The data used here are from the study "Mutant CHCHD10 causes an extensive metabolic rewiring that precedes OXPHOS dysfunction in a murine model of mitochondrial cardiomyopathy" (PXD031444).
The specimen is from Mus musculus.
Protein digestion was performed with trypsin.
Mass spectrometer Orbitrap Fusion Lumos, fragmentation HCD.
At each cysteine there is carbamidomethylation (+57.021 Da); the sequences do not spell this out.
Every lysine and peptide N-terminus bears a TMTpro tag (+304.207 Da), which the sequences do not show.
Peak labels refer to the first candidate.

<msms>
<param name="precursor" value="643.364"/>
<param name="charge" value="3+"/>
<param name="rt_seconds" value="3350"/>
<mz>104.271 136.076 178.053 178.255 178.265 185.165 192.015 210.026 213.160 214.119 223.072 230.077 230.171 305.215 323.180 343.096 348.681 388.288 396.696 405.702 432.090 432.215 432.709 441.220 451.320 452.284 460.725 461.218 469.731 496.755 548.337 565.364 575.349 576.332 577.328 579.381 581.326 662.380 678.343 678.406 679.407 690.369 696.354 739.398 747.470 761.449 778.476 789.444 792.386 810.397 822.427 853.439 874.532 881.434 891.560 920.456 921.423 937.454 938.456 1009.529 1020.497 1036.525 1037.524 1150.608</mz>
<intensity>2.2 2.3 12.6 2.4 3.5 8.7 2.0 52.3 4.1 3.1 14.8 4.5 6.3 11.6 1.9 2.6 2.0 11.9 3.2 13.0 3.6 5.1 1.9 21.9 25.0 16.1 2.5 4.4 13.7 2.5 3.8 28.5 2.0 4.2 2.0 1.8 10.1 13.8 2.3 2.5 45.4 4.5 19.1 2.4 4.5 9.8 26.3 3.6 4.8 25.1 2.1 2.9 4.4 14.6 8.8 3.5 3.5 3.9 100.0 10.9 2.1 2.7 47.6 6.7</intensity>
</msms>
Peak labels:
y1 +K: 451.320
y2 +N: 565.364
y3 +N: 679.407
y4 +V: 778.476
y5 +I: 891.560
b1 +F: 452.284
b2 +E: 581.326
b3 +D: 696.354
b4 +N: 810.397
b5 +A: 881.434
b6 +G: 938.456
b7 +V: 1037.524
b8 +I: 1150.608
y2-NH3: 548.337
y3-NH3: 662.380
y4-NH3: 761.449
y5-NH3: 874.532
b3-H2O: 678.343
b4-H2O: 792.386
b6-NH3: 921.423
b7-NH3: 1020.497
a5: 853.439
a7: 1009.529
int. VI-CO: 185.165
int. VI: 213.160
int. VN: 214.119
int. DN: 230.077
intact tag: 305.215
Hits:
  FEDNAGVIVNNK, 0.99
Mods: only the fixed ones
Molecular formula: C73[13C]14H140N18[15N]4O26
Calculated monoisotopic mass: 1927.0660 Da
Cleavages seen: 11 of 11
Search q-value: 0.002
Order not shown by the fragments: none